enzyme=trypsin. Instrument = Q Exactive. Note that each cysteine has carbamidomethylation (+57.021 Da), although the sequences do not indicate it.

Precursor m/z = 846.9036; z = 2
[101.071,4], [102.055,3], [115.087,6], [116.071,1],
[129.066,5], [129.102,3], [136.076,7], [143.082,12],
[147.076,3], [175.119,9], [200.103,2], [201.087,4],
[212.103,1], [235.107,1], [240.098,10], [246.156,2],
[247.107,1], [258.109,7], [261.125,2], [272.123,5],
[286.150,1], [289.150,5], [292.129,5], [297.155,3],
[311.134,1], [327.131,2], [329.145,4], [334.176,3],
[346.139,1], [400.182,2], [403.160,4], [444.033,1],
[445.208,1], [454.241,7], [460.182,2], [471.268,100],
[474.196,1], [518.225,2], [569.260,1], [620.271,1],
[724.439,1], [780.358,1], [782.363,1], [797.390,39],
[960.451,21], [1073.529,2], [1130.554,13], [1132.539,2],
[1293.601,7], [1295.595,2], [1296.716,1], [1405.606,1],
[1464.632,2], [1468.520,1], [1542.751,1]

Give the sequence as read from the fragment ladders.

The neutral mass calculated from the precursor m/z 846.9036 and charge 2+ is 1691.793 Da.

From a start of water plus a proton (19.018), the y ions read from the C-terminal end:
y1 175.119: +156.101 = R
y? 471.268: +296.149 = a gap (residues unknown)
y? 797.390: +326.122 = a mass that would fit Y + Y
y? 960.451: +163.061 = Y
y? 1073.529: +113.078 = L/I
y? 1130.554: +57.025 = G
y? 1293.601: +163.047 = Y
MH+ exceeds the last y ion by 399.20, corresponding to a gap (residues unknown)

b fragments, read from the N-terminus, starting with one proton (1.007):
b2 143.082: +142.075 = a mass that would fit A + A
b3 272.123: +129.041 = E
b4 400.182: +128.059 = Q
b6 620.271: +220.089 = a mass that would fit G + Y

Partial sequence: (142.075 Da)EQYGLY(326.122 Da)(296.149 Da)R. Each L may be isoleucine.

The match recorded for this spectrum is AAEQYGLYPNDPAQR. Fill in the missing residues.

AA weighs 142.074, for the gap of 142.075.
PND weighs 326.123, for the gap of 326.122.
PAQ weighs 296.148, for the gap of 296.149.
Peptide mass: 1691.790 Da (calculated).

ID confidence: 99%
Peak identities:
Imm-Q: 101.071
Imm-E: 102.055
a2+: 115.087
Imm-Y: 136.076
b2+: 143.082
y1+: 175.119
int(AQ): 200.103
int(AE): 201.087
int(PN): 212.103
int(EQ-H2O): 240.098
int(EQ): 258.109
int(YP): 261.125
b3+: 272.123
y2-NH3+: 286.150
int(QY): 292.129
int(PAQ): 297.155
int(AEQ-H2O): 311.134
int(PND): 327.131
int(AEQ): 329.145
int(YGL): 334.176
b4+: 400.182
y4-NH3+: 454.241
y4+: 471.268
y5-NH3+: 569.260
b6+: 620.271
y7-NH3+: 780.358
y7+: 797.390
y8+: 960.451
y9+: 1073.529
y10+: 1130.554
y11+: 1293.601